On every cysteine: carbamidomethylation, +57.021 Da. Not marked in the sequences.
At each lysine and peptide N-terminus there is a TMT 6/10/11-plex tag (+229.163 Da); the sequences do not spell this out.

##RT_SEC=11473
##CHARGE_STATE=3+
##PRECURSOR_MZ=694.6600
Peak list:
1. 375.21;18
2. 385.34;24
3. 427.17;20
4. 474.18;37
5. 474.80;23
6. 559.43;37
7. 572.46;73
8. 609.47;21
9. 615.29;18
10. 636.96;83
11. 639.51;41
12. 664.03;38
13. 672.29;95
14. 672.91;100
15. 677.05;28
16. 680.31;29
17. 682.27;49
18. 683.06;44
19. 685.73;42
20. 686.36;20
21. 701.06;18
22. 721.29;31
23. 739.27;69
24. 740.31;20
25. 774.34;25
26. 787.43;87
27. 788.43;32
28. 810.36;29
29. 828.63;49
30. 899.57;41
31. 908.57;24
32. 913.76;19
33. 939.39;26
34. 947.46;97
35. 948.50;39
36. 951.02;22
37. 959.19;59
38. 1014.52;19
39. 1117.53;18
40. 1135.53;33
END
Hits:
1) ELESVCPVEAGPGTCTF (90%)
Modifications: only the fixed ones; Theoretical neutral mass: 2080.9648 Da; Mass error: -3.2 ppm; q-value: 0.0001; Organism: Rattus norvegicus; Observed mass: 2080.958 Da; Termini: one end was not made by the enzyme; Order not fixed by the main ion series: E1-V5, P7-V8, P12-T14
Labelled peaks: y3 at 427.17; b8²⁺ at 572.46; b9²⁺ at 636.96; b10²⁺ at 672.29; y6 at 682.27; b11²⁺ at 701.06; y7 at 739.27; y7+i at 740.31; b5 at 787.43; b5+i at 788.43; y8 at 810.36; b14²⁺ at 828.63; b15-H2O²⁺ at 899.57; b15²⁺ at 908.57; y9 at 939.39; b6 at 947.46; b6+i at 948.50; b16²⁺ at 959.19; y11-H2O at 1117.53; y11 at 1135.53

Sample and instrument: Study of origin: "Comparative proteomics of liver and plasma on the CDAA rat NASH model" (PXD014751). This sample is of Rattus norvegicus origin. Sample details: strain: Han Wistar (RjHan:WI); time: 12 weeks on diet; diet: CDAA and CSAA animals mixed in one TMT plex. The proteins were cleaved with trypsin. Acquired on Orbitrap Fusion Lumos with CID. Fragment masses are of low resolution, good to about 0.5 m/z.